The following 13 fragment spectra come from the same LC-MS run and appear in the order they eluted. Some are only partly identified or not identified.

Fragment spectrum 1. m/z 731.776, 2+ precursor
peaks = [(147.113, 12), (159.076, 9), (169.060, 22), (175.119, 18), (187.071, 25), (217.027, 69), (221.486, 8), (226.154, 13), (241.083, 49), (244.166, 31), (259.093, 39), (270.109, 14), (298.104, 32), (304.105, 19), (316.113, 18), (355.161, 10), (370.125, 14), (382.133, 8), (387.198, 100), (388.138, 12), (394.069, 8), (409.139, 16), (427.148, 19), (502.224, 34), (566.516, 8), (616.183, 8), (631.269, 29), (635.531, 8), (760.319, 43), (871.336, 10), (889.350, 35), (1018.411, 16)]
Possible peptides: {"EGEEEEEEDPDR": "99%"}
Mods: none | Explained intensity: 69% | Bonds covered: 9 of 11 | Organism: Bos taurus | Residues the ladder does not order: E1-G2, P10-D11
Assignments: y3 (387.198); int(EE-H2O) (241.083); y6 (760.319); int(EE) (259.093); y7 (889.350); y4 (502.224); b3-H2O (298.104); y5 (631.269); b2 (187.071); b2-H2O (169.060); b4-H2O (427.148); y1 (175.119); b3 (316.113); y8 (1018.411); int(EEE-H2O) (370.125); int(EEE) (388.138); y7-H2O (871.336); a2 (159.076)

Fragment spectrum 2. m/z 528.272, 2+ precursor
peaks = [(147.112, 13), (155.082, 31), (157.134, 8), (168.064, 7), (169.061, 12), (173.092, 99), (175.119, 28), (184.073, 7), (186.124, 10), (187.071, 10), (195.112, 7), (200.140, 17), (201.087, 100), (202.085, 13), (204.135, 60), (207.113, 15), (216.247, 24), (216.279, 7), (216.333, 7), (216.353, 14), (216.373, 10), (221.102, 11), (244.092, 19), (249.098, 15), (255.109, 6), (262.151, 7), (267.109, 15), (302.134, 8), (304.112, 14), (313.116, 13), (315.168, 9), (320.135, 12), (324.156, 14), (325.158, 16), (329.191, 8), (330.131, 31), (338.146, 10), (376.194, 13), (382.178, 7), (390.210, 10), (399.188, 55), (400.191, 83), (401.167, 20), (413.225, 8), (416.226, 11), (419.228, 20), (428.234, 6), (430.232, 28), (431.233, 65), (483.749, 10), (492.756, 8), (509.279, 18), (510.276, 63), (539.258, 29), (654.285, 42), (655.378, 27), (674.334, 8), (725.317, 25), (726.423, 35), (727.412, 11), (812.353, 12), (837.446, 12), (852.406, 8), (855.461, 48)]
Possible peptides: {"AEEAKPPEGK": "99%"}
Mods: none | Explained intensity: 45% | Bonds covered: 7 of 9 | Organism: Bos taurus | Residues the ladder does not order: K5-P6, P7-E8
Assignments: b2 (201.087); a2 (173.092); y2 (204.135); y8 (855.461); y7 (726.423); b3 (330.131); y4 (430.232); y6 (655.378); y8-H2O++ (419.228); b4 (401.167); y5-H2O (509.279); int(AK) (200.140); int(PPE) (324.156); y1 (147.112); int(EG-H2O) (169.061); y8-H2O (837.446); y9-H2O++ (483.749); int(EG) (187.071); y2-H2O (186.124); y3-H2O (315.168); y9++ (492.756); b8 (852.406); a3 (302.134); int(PP) (195.112); y8++ (428.234)

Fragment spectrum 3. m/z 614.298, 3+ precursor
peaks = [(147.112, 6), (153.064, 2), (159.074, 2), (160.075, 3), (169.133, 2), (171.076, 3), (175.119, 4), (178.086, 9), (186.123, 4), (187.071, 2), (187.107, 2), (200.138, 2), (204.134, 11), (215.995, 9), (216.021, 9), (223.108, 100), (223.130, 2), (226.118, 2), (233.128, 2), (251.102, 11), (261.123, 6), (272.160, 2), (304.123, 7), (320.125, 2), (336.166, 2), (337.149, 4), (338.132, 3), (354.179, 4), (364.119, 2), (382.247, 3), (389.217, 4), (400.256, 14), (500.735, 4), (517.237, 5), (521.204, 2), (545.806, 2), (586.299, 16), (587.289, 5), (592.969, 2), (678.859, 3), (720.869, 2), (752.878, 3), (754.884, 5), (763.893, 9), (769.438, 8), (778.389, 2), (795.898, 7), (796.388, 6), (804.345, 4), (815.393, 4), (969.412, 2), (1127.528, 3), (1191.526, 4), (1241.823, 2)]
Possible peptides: {"SYSM[Oxidation]EHFRW[Oxidation]GKPVGK": "70%", "other": "30%"}
Assignments: a2 (223.108); y4 (400.256); y2 (204.134); b2 (251.102); y13-CH4SO++ (763.893); y13++ (795.898); y1 (147.112); y2-H2O (186.123); y11++ (678.859); b3 (338.132); y9++ (545.806); y2-NH3 (187.107); int(SM[Oxidation]E) (364.119); b3-H2O (320.125)

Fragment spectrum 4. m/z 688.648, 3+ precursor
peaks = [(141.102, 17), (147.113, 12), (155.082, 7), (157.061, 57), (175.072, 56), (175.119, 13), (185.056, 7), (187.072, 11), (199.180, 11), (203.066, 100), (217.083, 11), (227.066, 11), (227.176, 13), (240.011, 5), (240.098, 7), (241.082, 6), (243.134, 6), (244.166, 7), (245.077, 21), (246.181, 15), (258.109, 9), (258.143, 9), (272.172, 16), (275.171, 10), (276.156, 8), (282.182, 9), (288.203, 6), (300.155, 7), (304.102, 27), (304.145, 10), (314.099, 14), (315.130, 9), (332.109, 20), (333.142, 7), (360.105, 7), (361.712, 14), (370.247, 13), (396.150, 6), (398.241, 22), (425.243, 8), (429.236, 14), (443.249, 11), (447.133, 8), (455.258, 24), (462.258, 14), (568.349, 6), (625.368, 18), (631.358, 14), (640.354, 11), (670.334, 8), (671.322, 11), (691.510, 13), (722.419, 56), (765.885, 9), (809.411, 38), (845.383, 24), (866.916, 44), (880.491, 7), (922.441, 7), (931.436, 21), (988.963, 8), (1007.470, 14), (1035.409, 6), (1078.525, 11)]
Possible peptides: {"SDEDSDGD[Dehydrated]RPQASPGLGPGPK": "40%", "SDEDSD[Dehydrated]GDRPQASPGLGPGPK": "40%", "other": "20%"}
These differ only in where the modification sits.
Assignments, taking the likeliest candidate: b2 (203.066); y8 (722.419); a2 (175.072); y18++ (866.916); y17++ (809.411); y5 (455.258); y4 (398.241); int(DE) (245.077); y19++ (931.436); b3 (332.109); y7 (625.368); b3-H2O (314.099); y13++ (631.358); y8++ (361.712); y1 (147.113); int(DE-CO) (217.083); int(DE-H2O) (227.066); y16++ (765.885); y20++ (988.963); b4 (447.133); y19-H2O++ (922.441); int(PG) (155.082); y2 (244.166); int(DED) (360.105); y10 (880.491); b2-H2O (185.056); y6 (568.349)

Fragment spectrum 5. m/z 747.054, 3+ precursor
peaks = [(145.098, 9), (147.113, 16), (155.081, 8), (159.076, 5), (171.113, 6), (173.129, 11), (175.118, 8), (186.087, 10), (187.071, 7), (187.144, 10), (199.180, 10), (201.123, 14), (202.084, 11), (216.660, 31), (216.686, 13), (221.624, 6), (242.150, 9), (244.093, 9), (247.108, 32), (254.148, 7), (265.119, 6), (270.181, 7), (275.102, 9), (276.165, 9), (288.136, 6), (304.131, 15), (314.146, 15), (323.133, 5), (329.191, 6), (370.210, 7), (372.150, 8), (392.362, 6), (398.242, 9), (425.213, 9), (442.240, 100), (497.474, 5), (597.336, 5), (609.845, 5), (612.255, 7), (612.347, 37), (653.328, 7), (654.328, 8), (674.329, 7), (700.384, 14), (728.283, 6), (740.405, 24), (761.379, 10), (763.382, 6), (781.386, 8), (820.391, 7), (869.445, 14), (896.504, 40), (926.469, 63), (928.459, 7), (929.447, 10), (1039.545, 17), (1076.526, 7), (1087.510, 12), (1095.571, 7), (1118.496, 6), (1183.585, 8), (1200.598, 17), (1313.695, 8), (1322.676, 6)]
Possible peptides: {"GAQGPPGPTGPP[Oxidation]GLIGEQGIP[Oxidation]GPR": "65%", "other": "35%"}
Assignments: y4 (442.240); y9 (926.469); y6 (612.347); y7 (740.405); y10 (1039.545); b14 (1200.598); b4 (314.146); y8 (869.445); b13 (1087.510); int(QG) (186.087); y4-NH3 (425.213); b14-NH3 (1183.585); int(GEQG) (372.150); b15 (1313.695); int(GP) (155.081); y1 (175.118); b10 (820.391); int(GE) (187.071); y3 (329.191); b9 (763.382); y4++ (221.624); int(GL) (171.113); int(TG) (159.076)

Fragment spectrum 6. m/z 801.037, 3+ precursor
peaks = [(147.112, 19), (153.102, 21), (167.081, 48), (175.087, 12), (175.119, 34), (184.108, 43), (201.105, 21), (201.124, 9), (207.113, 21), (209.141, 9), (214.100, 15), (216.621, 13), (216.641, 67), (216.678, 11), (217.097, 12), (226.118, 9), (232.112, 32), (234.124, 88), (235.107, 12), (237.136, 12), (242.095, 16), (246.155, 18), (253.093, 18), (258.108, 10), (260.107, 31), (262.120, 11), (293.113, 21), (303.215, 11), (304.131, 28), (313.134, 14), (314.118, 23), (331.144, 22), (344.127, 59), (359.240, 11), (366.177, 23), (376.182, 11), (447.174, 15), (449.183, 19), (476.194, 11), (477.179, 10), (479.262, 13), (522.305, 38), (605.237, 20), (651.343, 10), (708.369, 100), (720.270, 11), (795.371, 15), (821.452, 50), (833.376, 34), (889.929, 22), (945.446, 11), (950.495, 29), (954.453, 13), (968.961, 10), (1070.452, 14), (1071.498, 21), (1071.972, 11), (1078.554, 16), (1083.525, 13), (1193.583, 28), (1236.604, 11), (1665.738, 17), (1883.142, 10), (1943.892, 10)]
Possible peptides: {"QMAYENLN[Deamidated]DKDQELGEYLAR": "50%", "QMAYEN[Deamidated]LNDKDQELGEYLAR": "45%"}
These differ only in where the modification sits.
Organism: Bos taurus
Assignments, taking the likeliest candidate: y6 (708.369); y7 (821.452); y4 (522.305); y1 (175.119); a2 (232.112); b2 (260.107); y8 (950.495); y10 (1193.583); b3-NH3 (314.118); y15++ (889.929); b3 (331.144); y18++ (1071.498); int(YE) (293.113); int(AY-CO) (207.113); b5-H2O (605.237); y2 (246.155); y9 (1078.554); b2-H2O (242.095); b3-H2O (313.134); y16++ (954.453); int(AY) (235.107); y3 (359.240); y16-H2O++ (945.446); b6-NH3 (720.270); b4-H2O (476.194); int(QE) (258.108); b4-NH3 (477.179); y5 (651.343)

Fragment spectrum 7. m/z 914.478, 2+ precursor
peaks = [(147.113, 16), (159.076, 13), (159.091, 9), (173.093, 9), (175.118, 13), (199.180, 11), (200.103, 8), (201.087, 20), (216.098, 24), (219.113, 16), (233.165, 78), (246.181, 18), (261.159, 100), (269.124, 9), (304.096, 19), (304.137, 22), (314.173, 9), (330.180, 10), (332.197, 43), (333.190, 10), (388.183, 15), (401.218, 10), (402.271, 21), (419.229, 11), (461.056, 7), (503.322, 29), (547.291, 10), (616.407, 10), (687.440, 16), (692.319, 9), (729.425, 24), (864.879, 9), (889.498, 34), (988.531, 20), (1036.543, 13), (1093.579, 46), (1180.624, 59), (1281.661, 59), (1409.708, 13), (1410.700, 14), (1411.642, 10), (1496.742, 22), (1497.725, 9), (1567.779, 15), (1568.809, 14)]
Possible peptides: {"IFASQTSGFSDALTGVVK": "75%", "other": "25%"}
Assignments: b2 (261.159); a2 (233.165); y13 (1281.661); y12 (1180.624); y11 (1093.579); b3 (332.197); y9 (889.498); y5 (503.322); int(SQ) (216.098); y15 (1496.742); y4 (402.271); y2 (246.181); y1 (147.113); y7 (687.440); int(FA) (219.113); y16 (1567.779); int(ASQT) (388.183); y14 iso1 (1410.700); y14 (1409.708); int(AS) (159.076); b4 (419.229); y6 (616.407); b5 (547.291); b4-H2O (401.218)

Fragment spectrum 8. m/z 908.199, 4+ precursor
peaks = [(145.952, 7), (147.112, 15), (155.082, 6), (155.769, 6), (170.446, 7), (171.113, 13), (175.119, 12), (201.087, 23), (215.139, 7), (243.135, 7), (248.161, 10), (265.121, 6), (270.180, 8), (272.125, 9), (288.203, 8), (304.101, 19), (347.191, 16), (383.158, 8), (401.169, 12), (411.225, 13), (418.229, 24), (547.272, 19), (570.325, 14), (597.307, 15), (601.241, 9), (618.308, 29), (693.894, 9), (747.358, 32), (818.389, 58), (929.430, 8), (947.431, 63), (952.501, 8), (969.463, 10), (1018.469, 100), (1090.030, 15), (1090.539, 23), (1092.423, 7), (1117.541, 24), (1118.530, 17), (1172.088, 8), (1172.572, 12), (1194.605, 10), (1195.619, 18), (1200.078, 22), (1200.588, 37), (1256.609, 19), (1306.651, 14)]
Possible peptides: {"LEQARGPEAQAESAAARAELEYGLVAEAEAEAAEK at M+1": "85%", "other": "15%"}
Mods: none | Explained intensity: 75% | Bonds covered: 16 of 34 | Organism: Bos taurus | Residues the ladder does not order: Q3-A9, Q10-E21, Y22-G23
Assignments: y10 (1018.469); y9 (947.431); y8 (818.389); b23++ iso1 (1200.588); y7 (747.358); y6 (618.308); y4 (418.229); y11 (1117.541); int(EA) (201.087); b21++ iso1 (1090.539); b23++ (1200.078); b24++ (1256.609); y5 (547.272); b33+++ (1118.530); y3 (347.191); y1 (147.112); b21++ (1090.030); int(GL) (171.113); int(AEAE) (401.169); y34+++ (1172.572); int(AEA) (272.125); b9 (952.501); int(GLV) (270.180); y9-H2O (929.430); b2 (243.135); a2 (215.139); int(GP) (155.082)

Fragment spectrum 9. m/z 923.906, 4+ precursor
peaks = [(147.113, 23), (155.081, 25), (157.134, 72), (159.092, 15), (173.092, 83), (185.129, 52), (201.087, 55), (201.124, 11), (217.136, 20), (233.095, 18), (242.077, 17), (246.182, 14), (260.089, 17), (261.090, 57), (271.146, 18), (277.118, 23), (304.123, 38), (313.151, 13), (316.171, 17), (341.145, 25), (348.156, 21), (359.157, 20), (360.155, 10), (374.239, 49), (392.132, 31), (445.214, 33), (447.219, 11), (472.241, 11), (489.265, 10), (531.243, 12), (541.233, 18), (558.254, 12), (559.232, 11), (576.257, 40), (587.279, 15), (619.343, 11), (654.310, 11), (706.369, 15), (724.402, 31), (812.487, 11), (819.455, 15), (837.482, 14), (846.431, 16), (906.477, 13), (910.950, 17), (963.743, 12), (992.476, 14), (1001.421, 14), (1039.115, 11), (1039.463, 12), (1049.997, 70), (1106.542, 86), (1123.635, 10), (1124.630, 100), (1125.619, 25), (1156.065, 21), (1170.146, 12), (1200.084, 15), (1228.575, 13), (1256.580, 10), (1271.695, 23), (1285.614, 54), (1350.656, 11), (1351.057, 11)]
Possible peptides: {"AIMEMIDWMNNVEHQTEDEDSEHSLSSASQVK at M+2": "85%", "other": "15%"}
Mods: none | Explained intensity: 30% | Bonds covered: 12 of 31 | Residues the ladder does not order: A1-I2, D7-H23, S27-S29
Assignments: a2 (157.134); b2 (185.129); y3 (374.239); b5 (576.257); b4 (445.214); int(MEM) (392.132); int(QTE-H2O) (341.145); y1 (147.113); int(QTE) (359.157); b3 (316.171); immonium W (159.092); y8 (819.455); y7 (706.369); y2 (246.182); y26+++ (1001.421); y9 (906.477); y6 (619.343); y27+++ (1039.115)

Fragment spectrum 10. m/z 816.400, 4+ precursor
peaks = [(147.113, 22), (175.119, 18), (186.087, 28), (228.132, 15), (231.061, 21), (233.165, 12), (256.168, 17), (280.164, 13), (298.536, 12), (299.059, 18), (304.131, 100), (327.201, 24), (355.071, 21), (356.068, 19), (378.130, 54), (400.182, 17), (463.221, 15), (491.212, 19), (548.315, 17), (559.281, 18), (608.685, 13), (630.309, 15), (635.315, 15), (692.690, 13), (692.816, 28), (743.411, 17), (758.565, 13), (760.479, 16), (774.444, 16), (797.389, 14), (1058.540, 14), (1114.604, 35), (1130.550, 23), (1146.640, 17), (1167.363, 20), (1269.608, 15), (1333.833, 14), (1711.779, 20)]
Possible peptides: {"DDFLGQVDIPLSHLPTEDPTMERPYTFK at M+1": "60%", "other": "40%"}
Assignments: b3 (378.130); y1 (147.113); b2 (231.061); y14 (1711.779); b4 (491.212); int(PLSHL) (548.315); int(GQVD) (400.182); y10++ (635.315); y10 (1269.608)

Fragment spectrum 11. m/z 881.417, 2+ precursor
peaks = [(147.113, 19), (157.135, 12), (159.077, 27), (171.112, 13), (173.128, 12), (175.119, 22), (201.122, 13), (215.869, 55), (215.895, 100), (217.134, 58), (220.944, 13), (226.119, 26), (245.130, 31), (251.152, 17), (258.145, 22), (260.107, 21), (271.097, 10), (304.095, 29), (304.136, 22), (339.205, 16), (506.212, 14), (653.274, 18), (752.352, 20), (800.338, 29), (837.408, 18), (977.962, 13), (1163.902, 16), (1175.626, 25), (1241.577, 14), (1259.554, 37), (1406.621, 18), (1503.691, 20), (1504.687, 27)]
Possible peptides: {"TGVPFSQMIFFDDEK at M+1": "99%"}
Mods: none | Explained intensity: 31% | Bonds covered: 8 of 14 | Residues the ladder does not order: T1-G2, S6-I9, D12-E14
Assignments: y10 (1259.554); y6 (800.338); y12 iso1 (1504.687); b2 (159.077); b3 (258.145); y12 (1503.691); y12++ (752.352); y1 (147.113); y5 (653.274); y11 (1406.621); y4 (506.212)

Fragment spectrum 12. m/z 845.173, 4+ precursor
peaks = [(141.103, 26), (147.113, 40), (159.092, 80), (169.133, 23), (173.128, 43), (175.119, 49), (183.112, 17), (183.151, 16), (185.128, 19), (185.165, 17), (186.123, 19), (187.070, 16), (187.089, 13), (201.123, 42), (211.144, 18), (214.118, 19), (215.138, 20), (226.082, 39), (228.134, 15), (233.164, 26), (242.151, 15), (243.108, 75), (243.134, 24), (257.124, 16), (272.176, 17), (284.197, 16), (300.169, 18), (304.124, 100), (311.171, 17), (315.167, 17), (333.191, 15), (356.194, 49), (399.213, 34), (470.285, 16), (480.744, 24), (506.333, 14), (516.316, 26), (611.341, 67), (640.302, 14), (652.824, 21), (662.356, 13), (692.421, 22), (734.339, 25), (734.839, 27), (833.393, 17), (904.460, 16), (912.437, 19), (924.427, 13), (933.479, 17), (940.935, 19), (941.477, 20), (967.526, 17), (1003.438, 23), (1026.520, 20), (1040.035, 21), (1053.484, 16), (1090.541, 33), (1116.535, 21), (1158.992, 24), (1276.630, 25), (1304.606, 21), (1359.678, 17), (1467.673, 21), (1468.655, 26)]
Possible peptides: {"NQLEIERLEEQLSINVYDYNC[Carbamidomethyl]HVDLIR at M+2": "90%"}
Mods: carbamidomethylation on C21 | Explained intensity: 22% | Bonds covered: 7 of 26 | Organism: Bos taurus | Residues the ladder does not order: N1-Q2, E4-V16, D18-Y19, N20-V23, D24-I26
Assignments: b2 (243.108); b3 (356.194); y1 (175.119); b2-NH3 (226.082); y11++ iso1 (734.839); y4 (516.316); y11++ (734.339); y10 (1304.606); y11 (1467.673); y8 (1026.520); int(SIN) (315.167)

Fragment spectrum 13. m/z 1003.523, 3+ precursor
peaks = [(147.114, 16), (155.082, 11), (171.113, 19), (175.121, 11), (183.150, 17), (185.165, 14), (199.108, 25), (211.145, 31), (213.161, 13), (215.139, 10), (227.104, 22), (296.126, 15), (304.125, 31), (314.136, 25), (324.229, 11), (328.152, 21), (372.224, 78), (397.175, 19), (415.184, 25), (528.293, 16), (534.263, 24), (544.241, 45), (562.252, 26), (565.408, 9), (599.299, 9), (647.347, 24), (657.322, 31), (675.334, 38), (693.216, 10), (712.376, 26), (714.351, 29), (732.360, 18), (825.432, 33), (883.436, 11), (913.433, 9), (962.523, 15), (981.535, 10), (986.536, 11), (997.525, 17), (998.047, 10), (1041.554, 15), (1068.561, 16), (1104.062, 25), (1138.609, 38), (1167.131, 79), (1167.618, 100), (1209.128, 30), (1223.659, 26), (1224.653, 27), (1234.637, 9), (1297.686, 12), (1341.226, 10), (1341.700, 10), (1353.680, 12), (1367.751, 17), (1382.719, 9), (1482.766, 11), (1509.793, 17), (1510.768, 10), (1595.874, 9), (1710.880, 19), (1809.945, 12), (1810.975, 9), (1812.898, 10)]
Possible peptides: {"TPESFLGPNAALVDLDSLVSRPGPAMPGAK at M+1": "99%"}
Mods: none | Explained intensity: 67% | Bonds covered: 18 of 29 | Organism: Bos taurus | Residues the ladder does not order: T1-P2, P8-A10, A11-L12, S17-L18, P22-M26, P27-A29
Assignments: y12 (1167.618); y24++ (1167.131); y4 (372.224); b5-H2O (544.241); y23++ (1138.609); b6 (675.334); y9 (825.432); b6-H2O (657.322); b24-NH3++ (1209.128); b7-H2O (714.351); b5 (562.252); y25++ (1223.659); b4 (415.184); int(PES) (314.136); b2 (199.108); int(PE) (227.104); b3 (328.152); y17 (1710.880); a2 (171.113); b4-H2O (397.175); b7 (732.360); y20++ (997.525); y14 (1367.751); y1 (147.114); y11 (1068.561); int(PES-H2O) (296.126); int(LV-CO) (185.165); int(LV) (213.161); y18 (1809.945); b13 (1297.686); y15 (1482.766); int(GP) (155.082); y10 (981.535); y16 (1595.874)

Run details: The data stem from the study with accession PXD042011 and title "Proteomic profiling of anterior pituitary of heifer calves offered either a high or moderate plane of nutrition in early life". Sample origin: Bos taurus. Frozen pituitary tissue was bead-homogenised and the protein extracted, then digested with the PreOmics iST kit. Label-free LC-MS/MS used an M-Class UPLC coupled to a Q Exactive HF-X in random order. Proteins were quantified with MaxQuant. Recorded for this sample: material: anterior pituitary; time: 21 weeks of age. Peptides were generated by digestion with trypsin. Acquired with HCD fragmentation.